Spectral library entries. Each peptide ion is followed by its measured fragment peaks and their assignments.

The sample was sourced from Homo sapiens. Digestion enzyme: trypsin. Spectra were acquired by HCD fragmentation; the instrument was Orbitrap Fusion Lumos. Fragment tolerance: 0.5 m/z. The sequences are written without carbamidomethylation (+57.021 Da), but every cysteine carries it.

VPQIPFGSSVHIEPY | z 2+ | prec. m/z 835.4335
201.0 11
209.2 10
211.2 12
213.2 12
214.2 10
226.2 42
227.2 10
229.1 9
235.1 9
244.1 11
245.2 9
261.2 9 y2-H2O+
272.1 9
279.1 59 y2+
297.1 10 a3+
307.2 10 b3-H2O+
311.2 9
325.2 46 b3+
326.2 9
339.2 45
357.1 11
362.1 9
380.2 11
383.3 9
389.1 10
393.1 9
410.3 24 a4+
438.3 45 b4+
518.5 10
525.6 10
557.2 11
575.3 20
583.2 11
598.1 9
601.4 19
616.7 14
658.2 15 y5+
684.1 9
696.2 11
710.1 12
712.3 29
719.3 9
745.1 9 b14++
763.3 13
781.4 15
791.3 10
799.3 15
807.2 10
817.3 22
825.3 33
826.3 17
911.5 11
926.5 10
936.5 14
954.4 67
955.3 10
1012.5 13 b10+
1067.5 11
1074.2 9
1214.7 11
1232.6 100 y11+
1233.4 13 y11+ isotope
1262.6 10 b12+
1292.7 12
Est. probability: 0.99